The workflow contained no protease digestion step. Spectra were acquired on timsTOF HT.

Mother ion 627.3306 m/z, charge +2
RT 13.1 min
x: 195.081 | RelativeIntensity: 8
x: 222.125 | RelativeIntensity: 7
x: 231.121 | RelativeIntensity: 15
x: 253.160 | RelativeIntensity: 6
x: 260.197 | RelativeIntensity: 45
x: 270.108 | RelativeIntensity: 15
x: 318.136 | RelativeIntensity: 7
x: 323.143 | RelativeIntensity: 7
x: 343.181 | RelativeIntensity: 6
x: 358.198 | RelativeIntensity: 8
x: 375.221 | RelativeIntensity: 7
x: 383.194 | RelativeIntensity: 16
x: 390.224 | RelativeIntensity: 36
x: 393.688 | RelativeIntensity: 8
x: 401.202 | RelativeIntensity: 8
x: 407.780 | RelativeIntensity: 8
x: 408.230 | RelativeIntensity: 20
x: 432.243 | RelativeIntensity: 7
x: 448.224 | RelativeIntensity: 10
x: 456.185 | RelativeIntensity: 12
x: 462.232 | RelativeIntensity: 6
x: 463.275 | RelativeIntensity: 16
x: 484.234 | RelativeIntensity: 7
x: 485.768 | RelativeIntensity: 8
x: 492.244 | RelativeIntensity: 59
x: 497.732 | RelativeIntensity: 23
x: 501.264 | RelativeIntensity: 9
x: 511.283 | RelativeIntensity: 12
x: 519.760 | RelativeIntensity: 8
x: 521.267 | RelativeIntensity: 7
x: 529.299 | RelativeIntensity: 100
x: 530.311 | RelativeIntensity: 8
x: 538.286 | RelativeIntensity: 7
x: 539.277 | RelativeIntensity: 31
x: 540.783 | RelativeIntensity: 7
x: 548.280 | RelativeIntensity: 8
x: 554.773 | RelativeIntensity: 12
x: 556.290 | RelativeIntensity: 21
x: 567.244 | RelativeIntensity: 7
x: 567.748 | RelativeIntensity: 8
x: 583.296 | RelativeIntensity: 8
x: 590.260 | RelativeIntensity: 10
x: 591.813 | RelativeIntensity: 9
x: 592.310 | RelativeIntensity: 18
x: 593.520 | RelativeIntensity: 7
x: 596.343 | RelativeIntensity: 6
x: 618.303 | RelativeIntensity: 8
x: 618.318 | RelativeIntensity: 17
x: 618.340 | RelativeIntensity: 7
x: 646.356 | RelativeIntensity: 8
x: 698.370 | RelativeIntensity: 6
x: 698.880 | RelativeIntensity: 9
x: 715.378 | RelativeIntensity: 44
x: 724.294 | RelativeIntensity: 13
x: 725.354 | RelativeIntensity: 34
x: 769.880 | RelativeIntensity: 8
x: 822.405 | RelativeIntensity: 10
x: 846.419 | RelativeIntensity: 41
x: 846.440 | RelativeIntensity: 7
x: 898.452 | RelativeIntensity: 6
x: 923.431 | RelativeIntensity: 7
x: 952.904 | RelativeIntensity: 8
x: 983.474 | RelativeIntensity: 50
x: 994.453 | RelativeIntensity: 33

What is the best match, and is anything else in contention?
AAKHMWPGDIK
How sure: confident, 99%

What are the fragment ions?
y2 at 260.197, y3 at 375.221, y4 at 432.243, y5 at 529.299, y6 at 715.378, y6^2+ at 358.198, y7 at 846.419, y8 at 983.474, y8^2+ at 492.244, y9^2+ at 556.290, y10^2+ at 591.813, b4 at 408.230, b5 at 539.277, b6 at 725.354, b7 at 822.405, b9 at 994.453, b9^2+ at 497.732, y5-H2O at 511.283, y10-NH3^2+ at 583.296, b4-H2O at 390.224, b5-H2O at 521.267, precursor-H2O^2+ at 618.318, int(PGD) at 270.108, int(PGDI) at 383.194, int(WPGD) at 456.185